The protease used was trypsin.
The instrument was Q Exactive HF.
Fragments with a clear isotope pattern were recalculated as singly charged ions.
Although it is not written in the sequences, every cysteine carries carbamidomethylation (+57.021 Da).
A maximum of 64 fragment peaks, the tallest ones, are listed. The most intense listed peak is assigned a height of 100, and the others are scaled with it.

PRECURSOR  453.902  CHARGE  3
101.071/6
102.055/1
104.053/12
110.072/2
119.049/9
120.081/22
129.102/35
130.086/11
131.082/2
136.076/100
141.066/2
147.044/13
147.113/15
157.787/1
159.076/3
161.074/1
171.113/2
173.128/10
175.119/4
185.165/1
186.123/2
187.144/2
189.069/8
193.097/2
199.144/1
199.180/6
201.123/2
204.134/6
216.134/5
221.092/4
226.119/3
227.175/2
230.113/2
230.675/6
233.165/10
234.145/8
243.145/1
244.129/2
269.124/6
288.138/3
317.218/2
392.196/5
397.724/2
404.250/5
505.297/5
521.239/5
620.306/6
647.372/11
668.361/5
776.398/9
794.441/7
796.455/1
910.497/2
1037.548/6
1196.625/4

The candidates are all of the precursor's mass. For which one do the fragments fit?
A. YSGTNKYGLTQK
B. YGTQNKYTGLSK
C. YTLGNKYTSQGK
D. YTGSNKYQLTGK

B
How many b and y ions match? 2 for A, 9 for B, 3 for C and 3 for D.

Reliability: confident, 99%
Peak identities: {"Q immonium": 101.071, "y1-H2O": 129.102, "y1-NH3": 130.086, "internal GT-CO": 131.082, "Y immonium": 136.076, "internal GT-H2O": 141.066, "y1": 147.113, "internal GT": 159.076, "internal GL": 171.113, "internal LS-CO": 173.128, "a2": 193.097, "internal LS": 201.123, "y2-H2O": 216.134, "b2": 221.092, "internal TQ": 230.113, "y2": 234.145, "internal NK": 243.145, "y4": 404.250, "y5": 505.297, "y6": 668.361, "y7": 796.455, "y8": 910.497, "y11": 1196.625}